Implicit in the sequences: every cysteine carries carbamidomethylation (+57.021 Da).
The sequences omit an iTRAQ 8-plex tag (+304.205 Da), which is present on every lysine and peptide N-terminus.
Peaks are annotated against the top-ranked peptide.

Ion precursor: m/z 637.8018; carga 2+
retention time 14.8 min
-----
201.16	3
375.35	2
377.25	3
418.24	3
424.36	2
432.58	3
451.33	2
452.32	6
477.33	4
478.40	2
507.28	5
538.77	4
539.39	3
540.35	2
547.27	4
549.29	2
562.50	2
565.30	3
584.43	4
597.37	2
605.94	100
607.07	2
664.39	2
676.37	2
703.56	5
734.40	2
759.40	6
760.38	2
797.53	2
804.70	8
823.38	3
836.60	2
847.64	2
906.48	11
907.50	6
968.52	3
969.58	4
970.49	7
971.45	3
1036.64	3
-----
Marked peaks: 418.24 y3; 547.27 y4; 676.37 y5; 823.38 y6; 452.32 b1; 971.45 b5; 424.36 a1
First choice: FM[Oxidation]EENER
How sure: fairly high, 90%
Competing matches: -
PTMs: oxidation on M2
Measured neutral mass: 1273.589 Da

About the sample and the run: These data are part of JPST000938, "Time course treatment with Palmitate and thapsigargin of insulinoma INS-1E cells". The sample was sourced from Rattus rattus. Sample details: material: INS-1E insulinoma cells; strain: INS-1E. Digest: trypsin. Measured on LTQ Orbitrap Velos (CID). The fragment scans are low resolution (about ±0.5 m/z).